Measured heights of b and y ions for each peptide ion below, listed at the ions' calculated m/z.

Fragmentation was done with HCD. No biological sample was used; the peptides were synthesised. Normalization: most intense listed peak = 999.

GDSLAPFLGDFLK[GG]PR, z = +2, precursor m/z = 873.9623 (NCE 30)
175.119(20) (y1)|260.088(110) (b3)|272.172(160) (y2)|373.172(80) (b4)|444.209(100) (b5)|514.310(70) (y3)|541.262(10) (b6)|603.835(20) (y9++)
627.394(40) (y4)|652.362(470) (y10++)|687.880(100) (y11++)|774.462(140) (y5)|801.414(20) (b8)|889.489(60) (y6)|946.510(430) (y7)|1059.595(200) (y8)
1206.663(80) (y9)|1303.716(999) (y10)|1374.753(100) (y11)|1475.753(10) (b13)

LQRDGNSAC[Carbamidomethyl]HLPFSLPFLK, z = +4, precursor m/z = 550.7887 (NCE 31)
147.113(244) (y1)|242.150(49) (b2)|252.663(268) (y4++)|260.197(219) (y2)|342.675(49) (b6++)|380.505(219) (b10+++)|386.191(49) (b7++)|407.265(97) (y3)
418.200(97) (b11+++)|450.551(49) (b12+++)|474.781(439) (y8++)|504.318(999) (y4)|513.278(49) (b4)|544.285(219) (y14+++)|570.254(853) (b10++)|617.402(122) (y5)
626.796(755) (b11++)|653.668(122) (y17+++)|675.323(73) (b12++)|679.868(146) (y11++)|696.355(268) (y18+++)|704.434(268) (y6)|715.387(73) (y12++)|748.857(219) (b13++)
758.903(97) (y13++)|792.373(195) (b14++)|842.411(97) (b8)|848.915(49) (b15++)|851.503(122) (y7)|948.555(682) (y8)|1002.442(195) (b9)|1061.639(49) (y9)
1139.501(49) (b10)|1252.585(122) (b11)

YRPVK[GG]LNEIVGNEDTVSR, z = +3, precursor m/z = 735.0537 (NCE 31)
175.119(60) (y1)|262.151(60) (y2)|320.172(180) (b2)|361.219(20) (y3)|379.719(20) (b5++)|436.261(20) (b6++)|462.267(140) (y4)|488.738(30) (y9++)
493.283(50) (b7++)|516.293(150) (b4)|557.804(280) (b8++)|577.294(150) (y5)|614.346(150) (b9++)|663.880(50) (b10++)|706.337(100) (y6)|758.431(80) (b5)
820.380(160) (y7)|871.515(80) (b6)|877.401(999) (y8)|976.469(769) (y9)|985.558(50) (b7)|1089.553(110) (y10)|1114.600(170) (b8)|1218.596(40) (y11)
1227.684(60) (b9)|1332.639(20) (y12)

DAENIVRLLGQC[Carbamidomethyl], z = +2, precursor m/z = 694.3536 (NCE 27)
179.048(999) (y1)|187.071(180) (b2)|307.107(120) (y2)|316.114(120) (b3)|364.129(529) (y3)|399.709(60) (b7++)|430.157(250) (b4)|456.251(30) (b8++)
477.213(110) (y4)|512.793(20) (b9++)|541.304(10) (b10++)|543.241(200) (b5)|590.297(60) (y5)|601.322(10) (y10++)|642.309(40) (b6)|746.398(270) (y6)
798.410(130) (b7)|845.466(460) (y7)|911.495(160) (b8)|958.550(100) (y8)|1024.579(699) (b9)|1072.593(130) (y9)|1081.600(140) (b10)|1201.636(20) (y10)
1209.659(190) (b11)

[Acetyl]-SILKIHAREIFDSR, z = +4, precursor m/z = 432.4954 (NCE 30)
175.119(30) (y1)|243.134(20) (b2)|262.151(799) (y2)|377.178(120) (y3)|377.528(70) (y9+++)|415.223(70) (y10+++)|457.921(410) (y11+++)|461.741(20) (y7++)
481.301(30) (b8++)|495.616(999) (y12+++)|497.259(240) (y8++)|524.246(70) (y4)|533.311(230) (y13+++)|545.822(20) (b9++)|565.789(539) (y9++)|597.397(10) (b5)
602.364(30) (b10++)|622.331(839) (y10++)|637.330(20) (y5)|686.378(480) (y11++)|742.920(120) (y12++)|766.373(20) (y6)

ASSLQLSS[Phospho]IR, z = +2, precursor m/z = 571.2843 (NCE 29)
159.076(200) (b2)|175.119(240) (y1)|246.108(230) (b3)|288.203(340) (y2)|359.193(150) (b4)|392.192(100) (y6++)|448.734(130) (y7++)|455.201(200) (y3)
487.251(130) (b5)|492.250(40) (y8++)|542.233(400) (y4)|600.335(60) (b6)|655.317(999) (y5)|783.376(190) (y6)|896.460(240) (y7)|983.492(240) (y8)

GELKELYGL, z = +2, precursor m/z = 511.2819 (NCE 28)
132.102(669) (y1)|187.071(340) (b2)|189.123(999) (y2)|300.155(60) (b3)|352.187(220) (y3)|418.250(30) (y7++)|428.250(40) (b4)|465.271(20) (y4)
557.293(110) (b5)|594.313(30) (y5)|670.377(450) (b6)|722.408(360) (y6)|833.440(549) (b7)|835.492(509) (y7)|890.462(390) (b8)

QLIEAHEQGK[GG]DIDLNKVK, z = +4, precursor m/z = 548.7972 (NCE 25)
147.113(80) (y1)|242.150(50) (b2)|246.181(30) (y2)|301.205(50) (y5++)|358.719(20) (y6++)|415.261(180) (y7++)|472.774(20) (y8++)|488.319(70) (y4)
546.625(120) (y13+++)|570.304(549) (y14+++)|601.403(120) (y5)|613.318(999) (y15+++)|622.354(70) (y10++)|651.013(859) (y16+++)|682.692(30) (b17+++)|686.383(40) (y11++)
688.708(130) (y17+++)|716.430(210) (y6)|750.904(100) (y12++)|819.434(50) (y13++)|829.514(60) (y7)|854.952(20) (y14++)|919.474(30) (y15++)|944.541(50) (y8)

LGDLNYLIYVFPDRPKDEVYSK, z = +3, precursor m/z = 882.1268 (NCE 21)
286.140(400) (b3)|667.341(200) (y11++)|676.330(200) (b6)|740.875(400) (y12++)|790.409(400) (y13++)|871.941(999) (y14++)|928.483(799) (y15++)|985.025(999) (y16++)
1066.557(599) (y17++)|1123.578(599) (y18++)|1124.586(400) (b19++)

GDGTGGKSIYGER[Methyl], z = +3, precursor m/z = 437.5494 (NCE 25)
173.056(240) (b2)|189.135(80) (y1)|230.077(60) (b3)|269.635(170) (y4++)|318.177(40) (y2)|326.177(10) (y5++)|331.125(30) (b4)|375.199(589) (y3)
433.740(70) (y7++)|462.251(90) (y8++)|490.762(829) (y9++)|538.262(839) (y4)|541.285(230) (y10++)|569.796(999) (y11++)|627.310(10) (y12++)|651.346(120) (y5)
660.295(70) (b8)|738.378(330) (y6)|773.379(70) (b9)|866.473(10) (y7)|980.516(10) (y9)

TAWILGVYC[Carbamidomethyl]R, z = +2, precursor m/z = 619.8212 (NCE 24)
173.092(80) (b2)|175.119(20) (y1)|335.150(30) (y2)|359.171(480) (b3)|384.197(10) (y6++)|472.255(320) (b4)|498.213(170) (y3)|533.779(260) (y8++)
585.340(160) (b5)|597.281(100) (y4)|642.361(30) (b6)|654.303(999) (y5)|741.429(30) (b7)|767.387(839) (y6)|880.471(360) (y7)|1066.550(140) (y8)

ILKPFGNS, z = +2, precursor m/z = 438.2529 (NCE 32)
106.050(180) (y1)|220.093(60) (y2)|227.175(150) (b2)|277.114(30) (y3)|424.183(80) (y4)|521.235(979) (y5)|649.330(999) (y6)|656.413(70) (b6)
762.414(410) (y7)|770.456(30) (b7)

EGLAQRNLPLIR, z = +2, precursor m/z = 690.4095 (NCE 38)
175.119(999) (y1)|187.071(280) (b2)|288.203(100) (y2)|300.155(240) (b3)|371.193(30) (b4)|385.201(30) (b7++)|401.287(20) (y3)|441.743(70) (b8++)
490.270(50) (b9++)|498.340(519) (y4)|505.317(30) (y8++)|540.835(20) (y9++)|597.378(20) (y10++)|611.424(150) (y5)|625.888(450) (y11++)|655.352(60) (b6)
725.467(330) (y6)|769.395(150) (b7)|882.479(320) (b8)|1092.616(240) (b10)|1205.700(150) (b11)